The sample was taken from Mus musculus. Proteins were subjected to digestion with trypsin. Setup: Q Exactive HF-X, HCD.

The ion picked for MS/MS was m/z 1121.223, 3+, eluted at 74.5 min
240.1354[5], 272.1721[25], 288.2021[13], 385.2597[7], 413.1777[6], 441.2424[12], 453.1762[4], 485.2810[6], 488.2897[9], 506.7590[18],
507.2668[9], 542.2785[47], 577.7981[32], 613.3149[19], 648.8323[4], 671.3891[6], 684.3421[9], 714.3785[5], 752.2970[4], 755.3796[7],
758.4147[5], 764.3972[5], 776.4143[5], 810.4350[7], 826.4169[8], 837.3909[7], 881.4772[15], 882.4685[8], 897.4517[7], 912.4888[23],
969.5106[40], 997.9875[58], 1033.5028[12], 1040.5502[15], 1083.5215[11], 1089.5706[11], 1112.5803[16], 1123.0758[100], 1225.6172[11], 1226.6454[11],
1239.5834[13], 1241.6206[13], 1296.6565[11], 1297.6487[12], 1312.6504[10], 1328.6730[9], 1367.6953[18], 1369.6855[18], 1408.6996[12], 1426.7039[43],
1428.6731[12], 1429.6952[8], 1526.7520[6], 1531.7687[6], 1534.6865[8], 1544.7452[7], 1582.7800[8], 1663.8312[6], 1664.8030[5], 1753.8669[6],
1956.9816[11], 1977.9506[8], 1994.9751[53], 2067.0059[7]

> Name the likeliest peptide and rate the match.
(+42.01)-AASKPIEAAMAAAAAPGSGNGVGGGGGTAGPGSGAGTLPR, secure, 99%

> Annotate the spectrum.
b5-H2O²⁺ 240.1354 | y2 272.1721 | y3 385.2597 | internal-PGSGN 413.1777 | b9²⁺ 441.2424 | b10²⁺ 506.7590 | b11²⁺ 542.2785 | b12²⁺ 577.7981 | b13²⁺ 613.3149 | b14²⁺ 648.8323 | y7 671.3891 | b15²⁺ 684.3421 | y8 758.4147 | b8 810.4350 | b9 881.4772 | y10 912.4888 | y11 969.5106 | y25²⁺ 997.9875 | y26²⁺ 1033.5028 | y12 1040.5502 | b13 1225.6172 | b14 1296.6565 | b14+i 1297.6487 | y16 1312.6504 | b15 1367.6953 | y17 1369.6855 | y18-H2O 1408.6996 | y18 1426.7039 | b36-H2O²⁺ 1429.6952 | y20 1582.7800 | y22 1753.8669 | y25-NH3 1977.9506 | y25 1994.9751

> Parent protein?
Mitochondrial import receptor subunit TOM70 (Tomm70, Q9CZW5), residues 2 to 41 (not unique: other genes encoding it, 1).

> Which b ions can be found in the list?
b8, b9, b10, b11, b12, b13, b14 and b15.

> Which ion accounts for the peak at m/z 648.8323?
Identity of m/z 648.8323: b14²⁺ - the first 14 residues (AASKPIEAAMAAAA), charge 2+.

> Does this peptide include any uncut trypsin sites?
No.